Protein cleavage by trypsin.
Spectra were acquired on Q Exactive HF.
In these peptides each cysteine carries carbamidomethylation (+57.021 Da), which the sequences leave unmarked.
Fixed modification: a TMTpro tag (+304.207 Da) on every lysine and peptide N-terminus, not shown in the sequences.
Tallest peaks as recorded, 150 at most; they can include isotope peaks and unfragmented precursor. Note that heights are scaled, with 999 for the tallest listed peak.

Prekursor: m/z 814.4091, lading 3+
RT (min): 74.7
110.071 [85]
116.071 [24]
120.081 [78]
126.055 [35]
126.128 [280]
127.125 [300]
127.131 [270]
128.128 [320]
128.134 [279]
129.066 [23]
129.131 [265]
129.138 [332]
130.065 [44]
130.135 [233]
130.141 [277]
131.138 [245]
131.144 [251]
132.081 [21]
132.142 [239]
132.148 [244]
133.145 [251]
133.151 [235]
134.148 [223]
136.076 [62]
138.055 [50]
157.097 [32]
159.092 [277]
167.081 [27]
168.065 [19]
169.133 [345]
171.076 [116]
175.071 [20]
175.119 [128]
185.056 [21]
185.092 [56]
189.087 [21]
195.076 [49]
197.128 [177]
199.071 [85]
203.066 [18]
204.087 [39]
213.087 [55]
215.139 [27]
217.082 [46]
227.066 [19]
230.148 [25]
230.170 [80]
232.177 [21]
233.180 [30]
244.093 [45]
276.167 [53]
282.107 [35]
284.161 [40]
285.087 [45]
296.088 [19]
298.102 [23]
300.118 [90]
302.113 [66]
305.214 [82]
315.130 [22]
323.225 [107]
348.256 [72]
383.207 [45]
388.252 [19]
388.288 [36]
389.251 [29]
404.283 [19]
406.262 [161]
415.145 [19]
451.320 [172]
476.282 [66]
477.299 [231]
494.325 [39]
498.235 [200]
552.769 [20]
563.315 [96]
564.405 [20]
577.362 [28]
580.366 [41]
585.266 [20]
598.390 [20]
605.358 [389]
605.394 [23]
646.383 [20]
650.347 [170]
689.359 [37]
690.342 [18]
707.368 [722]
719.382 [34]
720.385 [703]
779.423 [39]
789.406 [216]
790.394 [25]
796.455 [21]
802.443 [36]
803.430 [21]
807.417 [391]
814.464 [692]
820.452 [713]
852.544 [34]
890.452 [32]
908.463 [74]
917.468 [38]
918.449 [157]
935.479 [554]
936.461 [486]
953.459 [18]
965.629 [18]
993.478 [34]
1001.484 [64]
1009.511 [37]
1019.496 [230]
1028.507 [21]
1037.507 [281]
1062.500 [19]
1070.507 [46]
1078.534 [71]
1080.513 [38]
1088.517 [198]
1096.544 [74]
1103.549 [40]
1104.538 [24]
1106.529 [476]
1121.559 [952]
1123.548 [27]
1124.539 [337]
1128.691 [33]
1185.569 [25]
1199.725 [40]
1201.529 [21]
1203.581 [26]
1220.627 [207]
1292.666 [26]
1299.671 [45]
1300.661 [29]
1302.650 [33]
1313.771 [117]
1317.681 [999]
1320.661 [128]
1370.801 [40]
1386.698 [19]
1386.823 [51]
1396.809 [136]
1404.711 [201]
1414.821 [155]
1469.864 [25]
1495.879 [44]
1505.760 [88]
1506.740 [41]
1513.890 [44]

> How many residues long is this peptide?
Residues: 20.

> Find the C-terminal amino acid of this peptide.
Arginine, i.e. R.

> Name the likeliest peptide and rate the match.
1. TAQDSETSPVWDLGSSSLTR - almost certain

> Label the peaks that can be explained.
m/z 1317.681: y12+
m/z 1121.559: y10+
m/z 707.368: y7+
m/z 820.452: y8+
m/z 720.385: b4+
m/z 935.479: y9+
m/z 936.461: b6+
m/z 1106.529: b8-H2O+
m/z 807.417: b5+
m/z 605.358: b3+
m/z 169.133: int(PV-CO)
m/z 1124.539: b8+
m/z 129.138: reporter ion
m/z 128.128: reporter ion
m/z 127.125: reporter ion
m/z 1037.507: b7+
m/z 126.128: reporter ion
m/z 128.134: reporter ion
m/z 159.092: Imm-W
m/z 130.141: reporter ion
m/z 127.131: reporter ion
m/z 129.131: reporter ion
m/z 131.144: reporter ion
m/z 133.145: reporter ion
m/z 131.138: reporter ion
m/z 132.148: reporter ion
m/z 132.142: reporter ion
m/z 133.151: reporter ion
m/z 130.135: reporter ion
m/z 477.299: b2+
m/z 1019.496: b7-H2O+
m/z 134.148: reporter ion
m/z 789.406: b5-H2O+
m/z 1220.627: y11+
m/z 1404.711: y13+
m/z 498.235: int(PVWD)
m/z 197.128: int(PV)
m/z 650.347: y6+
m/z 406.262: b1+
m/z 918.449: b6-H2O+
m/z 175.119: y1+
m/z 1320.661: b10+
m/z 171.076: int(TS-H2O)
m/z 563.315: y5+
m/z 1505.760: y14+
m/z 199.071: int(SE-H2O)
m/z 305.214: whole tag
m/z 908.463: a6+
m/z 1096.544: a8+
m/z 302.113: int(WD)
m/z 476.282: y4+
m/z 185.092: int(SP)
m/z 276.167: y2+
m/z 217.082: int(SE)
m/z 383.207: int(PVW)
m/z 1299.671: y12-H2O+
m/z 244.093: int(QD)
m/z 1506.740: b11+
m/z 284.161: int(SPV)
m/z 1103.549: y10-H2O+
m/z 779.423: a5+
m/z 917.468: y9-H2O+
m/z 1009.511: a7+
m/z 689.359: y7-H2O+
m/z 802.443: y8-H2O+
m/z 1302.650: b10-H2O+
m/z 157.097: int(SP-CO)
m/z 389.251: y3+
m/z 577.362: a3+
m/z 167.081: int(SP-H2O)
m/z 215.139: int(LT)
m/z 1292.666: a10+
m/z 1203.581: b9-H2O+
m/z 790.394: b5-NH3+
m/z 1104.538: y10-NH3+
m/z 315.130: int(AQD)
m/z 189.087: int(TS)
m/z 803.430: y8-NH3+
m/z 185.056: int(DS-H2O)
m/z 552.769: y10-NH3++
m/z 175.071: int(SS)
m/z 1386.698: y13-H2O+
m/z 690.342: y7-NH3+
m/z 203.066: int(DS)

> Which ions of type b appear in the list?
b1, b2, b3, b4, b5, b6, b7, b8, b10 and b11.

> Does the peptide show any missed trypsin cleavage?
Count: 0.

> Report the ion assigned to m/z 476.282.
m/z: 476.282 | Ion: y4+ | Description: the last 4 residues (SLTR), charge 1+